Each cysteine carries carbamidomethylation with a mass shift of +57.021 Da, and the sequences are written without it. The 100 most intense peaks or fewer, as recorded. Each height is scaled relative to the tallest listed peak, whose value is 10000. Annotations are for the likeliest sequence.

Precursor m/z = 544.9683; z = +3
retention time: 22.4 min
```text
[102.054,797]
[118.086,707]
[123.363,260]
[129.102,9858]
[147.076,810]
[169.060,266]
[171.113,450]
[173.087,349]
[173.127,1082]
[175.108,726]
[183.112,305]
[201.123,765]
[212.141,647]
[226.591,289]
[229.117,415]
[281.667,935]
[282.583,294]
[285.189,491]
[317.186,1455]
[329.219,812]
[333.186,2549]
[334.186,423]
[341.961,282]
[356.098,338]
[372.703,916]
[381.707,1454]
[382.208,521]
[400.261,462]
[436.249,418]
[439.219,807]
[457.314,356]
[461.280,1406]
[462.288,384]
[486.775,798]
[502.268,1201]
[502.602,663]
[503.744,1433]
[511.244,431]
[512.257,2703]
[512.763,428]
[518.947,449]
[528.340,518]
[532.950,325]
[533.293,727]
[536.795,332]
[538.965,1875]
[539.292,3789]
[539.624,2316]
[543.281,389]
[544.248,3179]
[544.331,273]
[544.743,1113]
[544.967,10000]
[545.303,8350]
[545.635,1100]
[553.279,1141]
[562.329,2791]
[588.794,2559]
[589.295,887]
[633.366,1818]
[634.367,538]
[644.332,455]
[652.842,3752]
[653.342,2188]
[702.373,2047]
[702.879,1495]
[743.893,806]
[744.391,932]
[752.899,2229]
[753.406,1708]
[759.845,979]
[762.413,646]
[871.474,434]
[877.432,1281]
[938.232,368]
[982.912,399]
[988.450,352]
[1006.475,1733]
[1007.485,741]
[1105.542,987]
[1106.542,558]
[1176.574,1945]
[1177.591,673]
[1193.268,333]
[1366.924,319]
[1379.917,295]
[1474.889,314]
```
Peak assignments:
333.186 y3 +GTR
461.280 y4 +K
562.329 y5 +T
281.667 y5 2+
633.366 y6 +A
317.186 y6 2+
762.413 y7 +E
381.707 y7 2+
877.432 y8 +D
439.219 y8 2+
1006.475 y9 +E
503.744 y9 2+
1105.542 y10 +V
553.279 y10 2+
1176.574 y11 +A
588.794 y11 2+
652.842 y12 2+ +K
702.373 y13 2+ +V
752.899 y14 2+ +T
502.268 y14 3+
329.219 b3 +KTV
457.314 b4 +K
871.474 b8
436.249 b8 2+
744.391 y7-H2O
372.703 y7-H2O 2+
644.332 y12-NH3 2+
743.893 y14-H2O 2+
212.141 b2-H2O
538.965 precursor-H2O 3+
539.292 precursor-NH3 3+
544.967 precursor 3+
171.113 internal-AV
173.127 internal-TV-CO
183.112 internal-TV-H2O
201.123 internal-TV
229.117 internal-VE
102.054 imm. E
382.208 y7 2+ 13C
462.288 y4 13C
502.602 y14 3+ 13C
539.624 precursor-NH3 3+ 13C
545.303 precursor 3+ 13C
545.635 precursor 3+ 13C2
589.295 y11 2+ 13C
634.367 y6 13C
653.342 y12 2+ 13C
702.879 y13 2+ 13C
753.406 y14 2+ 13C
1007.485 y9 13C
1106.542 y10 13C
Call: KTVKAVEDEATKGTR
Conf.: 99%
Theoretical neutral mass: 1631.8842 Da | Explained intensity: 72%

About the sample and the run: The sample originates from Homo sapiens. Fragmentation technique: HCD.